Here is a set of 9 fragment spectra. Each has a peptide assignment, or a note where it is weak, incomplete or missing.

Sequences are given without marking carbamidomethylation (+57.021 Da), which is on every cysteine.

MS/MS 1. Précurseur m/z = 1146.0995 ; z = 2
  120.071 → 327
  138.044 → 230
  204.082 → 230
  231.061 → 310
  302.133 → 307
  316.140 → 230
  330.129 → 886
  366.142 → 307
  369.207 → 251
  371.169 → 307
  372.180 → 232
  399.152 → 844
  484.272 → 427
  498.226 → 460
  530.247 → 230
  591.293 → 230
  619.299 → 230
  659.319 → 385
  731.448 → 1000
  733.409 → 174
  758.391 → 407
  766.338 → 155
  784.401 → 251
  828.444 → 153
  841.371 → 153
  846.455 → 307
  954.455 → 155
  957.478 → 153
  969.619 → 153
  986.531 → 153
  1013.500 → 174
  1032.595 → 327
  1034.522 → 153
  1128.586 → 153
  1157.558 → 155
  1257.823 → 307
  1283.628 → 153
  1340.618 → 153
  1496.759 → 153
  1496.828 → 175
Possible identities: unidentified

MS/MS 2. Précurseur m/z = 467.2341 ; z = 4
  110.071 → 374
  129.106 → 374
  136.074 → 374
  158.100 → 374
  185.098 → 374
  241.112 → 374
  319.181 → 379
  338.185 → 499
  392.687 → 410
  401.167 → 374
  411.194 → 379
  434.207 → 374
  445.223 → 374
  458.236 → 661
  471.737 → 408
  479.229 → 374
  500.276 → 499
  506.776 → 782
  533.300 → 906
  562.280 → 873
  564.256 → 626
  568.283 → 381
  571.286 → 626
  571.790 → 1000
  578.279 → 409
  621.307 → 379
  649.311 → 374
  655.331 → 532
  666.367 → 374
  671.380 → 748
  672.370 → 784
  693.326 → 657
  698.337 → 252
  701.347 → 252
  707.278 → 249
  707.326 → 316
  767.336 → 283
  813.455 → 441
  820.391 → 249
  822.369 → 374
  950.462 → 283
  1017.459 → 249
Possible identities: not identified

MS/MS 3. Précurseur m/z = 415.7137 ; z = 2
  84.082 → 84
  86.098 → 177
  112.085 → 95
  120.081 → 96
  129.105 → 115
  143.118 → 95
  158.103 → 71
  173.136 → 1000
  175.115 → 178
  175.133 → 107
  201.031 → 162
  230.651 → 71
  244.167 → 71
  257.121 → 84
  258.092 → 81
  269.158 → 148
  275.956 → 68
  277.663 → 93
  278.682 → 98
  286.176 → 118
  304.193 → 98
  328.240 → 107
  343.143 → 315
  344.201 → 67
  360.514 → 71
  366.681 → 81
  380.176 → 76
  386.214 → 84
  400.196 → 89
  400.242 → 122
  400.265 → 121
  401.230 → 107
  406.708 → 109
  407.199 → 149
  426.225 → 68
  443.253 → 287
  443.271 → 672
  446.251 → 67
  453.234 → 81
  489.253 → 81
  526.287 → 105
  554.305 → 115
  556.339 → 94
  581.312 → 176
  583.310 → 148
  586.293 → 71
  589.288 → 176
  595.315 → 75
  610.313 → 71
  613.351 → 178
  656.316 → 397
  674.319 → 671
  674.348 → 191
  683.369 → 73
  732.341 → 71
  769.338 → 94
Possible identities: unknown

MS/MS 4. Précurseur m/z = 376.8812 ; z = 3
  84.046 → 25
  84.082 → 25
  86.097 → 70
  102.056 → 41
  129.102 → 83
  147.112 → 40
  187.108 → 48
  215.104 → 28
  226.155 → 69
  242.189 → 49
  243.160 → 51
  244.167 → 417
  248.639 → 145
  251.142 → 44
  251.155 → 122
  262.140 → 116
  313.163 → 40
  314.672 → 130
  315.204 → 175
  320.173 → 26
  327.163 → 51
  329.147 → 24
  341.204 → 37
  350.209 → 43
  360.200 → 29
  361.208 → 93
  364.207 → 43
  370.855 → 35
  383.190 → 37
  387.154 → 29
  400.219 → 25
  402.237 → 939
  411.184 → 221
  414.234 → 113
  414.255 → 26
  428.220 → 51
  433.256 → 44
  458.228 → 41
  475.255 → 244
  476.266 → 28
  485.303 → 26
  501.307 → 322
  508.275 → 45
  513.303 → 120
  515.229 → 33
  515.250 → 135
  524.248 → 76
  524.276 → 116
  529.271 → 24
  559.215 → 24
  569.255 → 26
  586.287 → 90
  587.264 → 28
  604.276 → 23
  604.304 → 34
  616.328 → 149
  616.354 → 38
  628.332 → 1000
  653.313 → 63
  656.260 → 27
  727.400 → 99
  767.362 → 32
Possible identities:
- IKGDVDVSAPK, 98%
Matched intensity: 67%
From protein: Neuroblast differentiation-associated protein AHNAK (AHNAK, Q09666)
Order taken from the database: G3-D4
Fragment annotation: b(6) at 628.332; y(4) at 402.237; y(2) at 244.167; y(5) at 501.307; y(3) at 315.204; y(6) at 616.328; b(5)-17^2 at 248.639; b(6)^2 at 314.672; y(5)^2 at 251.155; b(5) at 513.303; b(4) at 414.234; b(7) at 727.400; y(1)-18 at 129.102; imm. L/I at 86.097; y(2)-18 at 226.155; b(2) at 242.189; internal VS at 187.108; y(10)^2 at 508.275; b(7)^2 at 364.207; y(1) at 147.112; internal GDVD at 387.154; internal DV at 215.104; internal KGDV at 400.219; imm. K-17 at 84.082

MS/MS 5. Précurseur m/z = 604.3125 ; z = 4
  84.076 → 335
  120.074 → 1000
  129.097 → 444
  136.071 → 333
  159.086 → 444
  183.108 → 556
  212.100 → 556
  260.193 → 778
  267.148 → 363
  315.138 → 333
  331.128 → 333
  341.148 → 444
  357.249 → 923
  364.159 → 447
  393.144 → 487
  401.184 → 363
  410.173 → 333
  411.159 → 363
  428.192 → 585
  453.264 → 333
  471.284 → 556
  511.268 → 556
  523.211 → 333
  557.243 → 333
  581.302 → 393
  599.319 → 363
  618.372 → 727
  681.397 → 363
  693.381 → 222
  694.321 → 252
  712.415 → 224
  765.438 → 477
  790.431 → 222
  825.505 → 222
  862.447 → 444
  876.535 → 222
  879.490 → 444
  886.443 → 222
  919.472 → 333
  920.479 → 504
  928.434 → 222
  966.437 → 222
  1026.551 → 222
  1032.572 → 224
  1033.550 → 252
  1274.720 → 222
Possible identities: unknown

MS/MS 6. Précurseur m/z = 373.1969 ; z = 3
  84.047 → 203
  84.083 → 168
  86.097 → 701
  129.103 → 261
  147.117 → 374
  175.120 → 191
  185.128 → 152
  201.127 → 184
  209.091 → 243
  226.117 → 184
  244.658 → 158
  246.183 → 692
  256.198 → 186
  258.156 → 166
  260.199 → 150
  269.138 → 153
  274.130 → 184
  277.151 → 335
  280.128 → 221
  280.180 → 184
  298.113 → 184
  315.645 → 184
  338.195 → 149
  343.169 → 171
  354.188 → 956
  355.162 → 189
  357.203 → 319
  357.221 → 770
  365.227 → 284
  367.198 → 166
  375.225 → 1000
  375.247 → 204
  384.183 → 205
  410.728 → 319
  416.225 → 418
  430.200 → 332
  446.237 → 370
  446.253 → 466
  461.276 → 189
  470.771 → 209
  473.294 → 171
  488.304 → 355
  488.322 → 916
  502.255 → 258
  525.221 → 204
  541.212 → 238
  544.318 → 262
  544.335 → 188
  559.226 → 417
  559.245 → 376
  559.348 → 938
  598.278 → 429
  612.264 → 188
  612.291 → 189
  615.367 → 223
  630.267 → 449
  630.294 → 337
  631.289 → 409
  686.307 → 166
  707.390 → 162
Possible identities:
- DKEGEALEVK, 75%
Fragment annotation: y(3) at 375.225; y(5) at 559.348; y(3)-18 at 357.221; imm. L/I at 86.097; y(2) at 246.183; b(6) at 630.267; b(5) at 559.245; y(4) at 488.304; b(4) at 430.200; y(1)-18 at 129.103; b(5)^2 at 280.128; b(3)-18 at 355.162; b(6)-18 at 612.264; b(6)^2 at 315.645; b(2)-18 at 226.117; y(5)^2 at 280.180; p-18^3 at 367.198; y(4)^2 at 244.658

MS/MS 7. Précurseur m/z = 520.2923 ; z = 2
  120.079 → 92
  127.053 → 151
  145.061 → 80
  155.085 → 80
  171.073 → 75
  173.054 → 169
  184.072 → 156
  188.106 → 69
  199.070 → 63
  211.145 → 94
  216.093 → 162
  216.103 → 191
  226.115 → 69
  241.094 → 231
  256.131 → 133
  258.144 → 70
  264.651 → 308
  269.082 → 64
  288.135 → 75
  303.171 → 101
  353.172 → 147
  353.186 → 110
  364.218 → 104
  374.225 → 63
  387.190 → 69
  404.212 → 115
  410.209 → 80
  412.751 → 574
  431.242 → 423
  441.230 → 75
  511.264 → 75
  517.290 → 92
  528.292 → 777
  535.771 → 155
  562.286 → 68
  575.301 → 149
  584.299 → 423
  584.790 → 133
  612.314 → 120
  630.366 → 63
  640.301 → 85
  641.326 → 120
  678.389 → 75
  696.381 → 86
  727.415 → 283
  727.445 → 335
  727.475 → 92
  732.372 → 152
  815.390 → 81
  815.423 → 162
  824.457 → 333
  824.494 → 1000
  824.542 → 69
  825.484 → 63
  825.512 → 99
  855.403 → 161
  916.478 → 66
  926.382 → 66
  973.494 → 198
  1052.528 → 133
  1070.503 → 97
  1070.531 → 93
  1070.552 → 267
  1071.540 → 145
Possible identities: no confident match

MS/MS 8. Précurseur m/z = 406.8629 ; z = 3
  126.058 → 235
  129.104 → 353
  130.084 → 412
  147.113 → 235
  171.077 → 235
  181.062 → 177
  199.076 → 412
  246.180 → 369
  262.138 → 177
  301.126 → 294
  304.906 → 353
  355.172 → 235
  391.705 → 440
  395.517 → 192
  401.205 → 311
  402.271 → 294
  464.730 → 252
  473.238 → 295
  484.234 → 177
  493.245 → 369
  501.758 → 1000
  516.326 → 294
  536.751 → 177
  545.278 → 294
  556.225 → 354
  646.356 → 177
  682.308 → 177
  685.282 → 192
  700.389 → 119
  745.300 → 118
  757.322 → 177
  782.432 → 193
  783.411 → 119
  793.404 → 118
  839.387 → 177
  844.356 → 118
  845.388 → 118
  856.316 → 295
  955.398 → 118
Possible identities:
- ESGYHENGVVK, 98%
Matched intensity: 52%
From protein: Translocating chain-associated membrane protein 2 (TRAM2, Q15035)
Order taken from the database: H5-N7, G8-V9
Fragment annotation: y(9)^2 at 501.758; y(7)^2 at 391.705; y(1)-17 at 130.084; y(2) at 246.180; y(9)-17^2 at 493.245; b(5)-18 at 556.225; y(1)-18 at 129.104; y(8)^2 at 473.238; b(8)-18 at 856.316; y(4) at 402.271; y(10)^2 at 545.278; y(8)-17^2 at 464.730; y(1) at 147.113; y(10)-17^2 at 536.751; b(9)-18 at 955.398

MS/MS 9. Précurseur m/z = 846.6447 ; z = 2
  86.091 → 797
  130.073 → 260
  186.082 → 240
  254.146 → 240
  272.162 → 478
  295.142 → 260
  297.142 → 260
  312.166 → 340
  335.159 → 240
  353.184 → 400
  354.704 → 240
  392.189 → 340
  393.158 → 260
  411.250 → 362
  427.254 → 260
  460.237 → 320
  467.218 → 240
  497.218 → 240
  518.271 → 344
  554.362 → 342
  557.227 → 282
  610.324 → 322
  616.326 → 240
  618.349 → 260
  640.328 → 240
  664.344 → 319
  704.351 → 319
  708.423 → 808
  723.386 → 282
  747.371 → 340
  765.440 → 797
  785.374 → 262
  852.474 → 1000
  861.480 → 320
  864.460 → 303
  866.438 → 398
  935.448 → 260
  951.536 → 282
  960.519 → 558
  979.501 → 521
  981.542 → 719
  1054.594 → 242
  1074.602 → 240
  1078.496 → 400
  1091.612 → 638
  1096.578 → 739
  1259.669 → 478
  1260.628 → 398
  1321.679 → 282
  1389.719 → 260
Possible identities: unknown

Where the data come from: Sampled organism(s): Homo sapiens. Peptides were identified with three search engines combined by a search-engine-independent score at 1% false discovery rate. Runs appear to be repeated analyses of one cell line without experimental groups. Protein cleavage by trypsin. Acquisition was done on TripleTOF 5600.